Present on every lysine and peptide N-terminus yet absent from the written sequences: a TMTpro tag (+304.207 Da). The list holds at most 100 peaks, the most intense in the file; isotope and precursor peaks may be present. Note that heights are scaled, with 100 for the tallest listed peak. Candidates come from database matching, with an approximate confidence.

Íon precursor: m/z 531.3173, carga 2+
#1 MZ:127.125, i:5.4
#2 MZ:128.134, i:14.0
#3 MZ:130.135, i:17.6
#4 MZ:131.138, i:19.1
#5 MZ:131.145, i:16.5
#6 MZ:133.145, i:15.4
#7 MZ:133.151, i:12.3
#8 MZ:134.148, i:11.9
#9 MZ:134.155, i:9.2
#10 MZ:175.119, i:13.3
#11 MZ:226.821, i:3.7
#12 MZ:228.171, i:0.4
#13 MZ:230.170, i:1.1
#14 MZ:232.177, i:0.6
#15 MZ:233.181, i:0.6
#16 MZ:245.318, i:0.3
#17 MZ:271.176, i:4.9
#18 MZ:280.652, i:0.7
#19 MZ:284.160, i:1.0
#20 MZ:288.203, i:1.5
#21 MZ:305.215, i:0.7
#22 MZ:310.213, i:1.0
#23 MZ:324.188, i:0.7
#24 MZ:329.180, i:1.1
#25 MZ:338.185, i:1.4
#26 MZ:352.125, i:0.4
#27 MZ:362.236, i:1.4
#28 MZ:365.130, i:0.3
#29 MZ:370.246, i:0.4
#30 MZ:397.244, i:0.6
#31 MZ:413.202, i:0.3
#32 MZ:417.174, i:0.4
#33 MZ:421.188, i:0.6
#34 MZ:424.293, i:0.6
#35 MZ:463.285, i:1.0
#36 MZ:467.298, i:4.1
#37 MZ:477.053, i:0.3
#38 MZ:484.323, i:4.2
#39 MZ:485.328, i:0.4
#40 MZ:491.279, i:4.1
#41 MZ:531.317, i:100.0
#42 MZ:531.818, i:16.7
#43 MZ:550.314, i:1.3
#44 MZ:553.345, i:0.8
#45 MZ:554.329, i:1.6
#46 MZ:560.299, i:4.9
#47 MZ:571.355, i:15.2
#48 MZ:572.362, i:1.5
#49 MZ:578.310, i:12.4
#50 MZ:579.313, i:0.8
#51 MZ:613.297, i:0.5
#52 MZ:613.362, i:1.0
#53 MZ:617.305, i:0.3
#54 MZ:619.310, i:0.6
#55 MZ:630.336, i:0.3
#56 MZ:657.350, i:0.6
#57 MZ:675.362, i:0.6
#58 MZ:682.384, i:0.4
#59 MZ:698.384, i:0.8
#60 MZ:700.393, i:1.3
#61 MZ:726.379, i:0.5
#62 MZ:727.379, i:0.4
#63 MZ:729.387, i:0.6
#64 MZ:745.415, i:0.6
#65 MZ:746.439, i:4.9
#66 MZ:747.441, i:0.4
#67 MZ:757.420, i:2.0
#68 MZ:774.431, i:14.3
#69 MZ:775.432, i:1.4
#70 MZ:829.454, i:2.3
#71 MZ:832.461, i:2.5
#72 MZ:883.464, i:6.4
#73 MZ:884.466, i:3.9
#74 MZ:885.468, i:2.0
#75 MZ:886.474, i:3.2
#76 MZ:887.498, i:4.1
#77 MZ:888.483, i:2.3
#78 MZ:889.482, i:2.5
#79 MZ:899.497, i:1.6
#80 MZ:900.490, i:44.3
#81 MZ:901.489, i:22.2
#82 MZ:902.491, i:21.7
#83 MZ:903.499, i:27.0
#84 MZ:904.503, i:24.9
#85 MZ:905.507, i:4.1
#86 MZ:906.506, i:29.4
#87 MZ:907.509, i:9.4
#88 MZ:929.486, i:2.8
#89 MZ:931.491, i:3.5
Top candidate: GESPVIR
Chance of being right: 99%
PTMs: only the fixed ones
Formula: C40[13C]7H81N11[15N]2O14
Precursor error: -0.1 ppm
Explained intensity: 58%
Residues the ladder does not order: none
Matched peaks: [(127.125, "reporter"), (128.134, "reporter"), (130.135, "reporter"), (131.138, "reporter"), (131.145, "reporter"), (133.145, "reporter"), (133.151, "reporter"), (134.148, "reporter"), (134.155, "reporter"), (175.119, "y1"), (271.176, "y2-NH3"), (284.160, "int. SPV"), (288.203, "y2"), (305.215, "intact tag"), (310.213, "int. PVI"), (362.236, "b1"), (370.246, "y3-NH3"), (397.244, "int. SPVI"), (413.202, "int. ESPV"), (463.285, "a2"), (467.298, "y4-NH3"), (484.323, "y4"), (485.328, "y4 M+1"), (491.279, "b2"), (531.317, "precursor++"), (531.818, "precursor++ M+1"), (550.314, "a3"), (553.345, "y5-H2O"), (554.329, "y5-NH3"), (560.299, "b3-H2O"), (571.355, "y5"), (572.362, "y5 M+1"), (578.310, "b3"), (579.313, "b3 M+1"), (657.350, "b4-H2O"), (675.362, "b4"), (682.384, "y6-H2O"), (700.393, "y6"), (746.439, "a5"), (747.441, "a5 M+1"), (774.431, "b5"), (775.432, "b5 M+1")]

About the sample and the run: The digest was prepared with trypsin. What were the spectra measured on? Orbitrap Fusion Lumos.